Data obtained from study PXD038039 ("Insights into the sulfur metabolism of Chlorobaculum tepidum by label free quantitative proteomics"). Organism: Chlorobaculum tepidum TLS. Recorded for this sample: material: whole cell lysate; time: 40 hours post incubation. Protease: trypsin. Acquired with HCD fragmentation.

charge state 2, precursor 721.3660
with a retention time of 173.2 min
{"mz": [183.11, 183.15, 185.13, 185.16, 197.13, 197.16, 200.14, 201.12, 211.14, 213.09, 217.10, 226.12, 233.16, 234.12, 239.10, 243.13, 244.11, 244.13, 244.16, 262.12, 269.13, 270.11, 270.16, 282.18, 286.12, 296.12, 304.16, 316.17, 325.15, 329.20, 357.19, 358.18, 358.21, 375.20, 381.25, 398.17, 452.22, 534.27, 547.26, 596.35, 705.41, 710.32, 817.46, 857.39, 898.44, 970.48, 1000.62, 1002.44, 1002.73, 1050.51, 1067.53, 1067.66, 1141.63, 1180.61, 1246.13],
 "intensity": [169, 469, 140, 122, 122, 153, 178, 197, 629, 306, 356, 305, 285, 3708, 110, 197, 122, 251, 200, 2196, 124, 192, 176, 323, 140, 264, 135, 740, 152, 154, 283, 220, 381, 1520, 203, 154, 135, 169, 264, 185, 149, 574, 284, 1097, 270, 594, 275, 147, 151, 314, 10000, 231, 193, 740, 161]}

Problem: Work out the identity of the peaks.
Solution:
1067.53 y8+
234.12 a2+
262.12 b2+
375.20 b3+
857.39 y6+
1180.61 y9+
211.14 IP internal
970.48 y7+
710.32 y5+
183.15 IP-CO internal
358.21 FIP internal
1050.51 y8-NH3+
357.19 b3-H2O+
547.26 y4+
358.18 b3-NH3+
534.27 y8++
304.16 y2+
244.11 b2-H2O+

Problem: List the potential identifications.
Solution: NFIPLFYGWER
Chance of being right: 99%

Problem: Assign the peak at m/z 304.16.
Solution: m/z 304.16 represents y2+, namely the last 2 residues (ER), charge 1+.

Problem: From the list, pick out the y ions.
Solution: y2, y4, y5, y6, y7, y8 and y9.

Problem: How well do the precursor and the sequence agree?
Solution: Theoretical m/z 721.3668; mass error -1.1 ppm.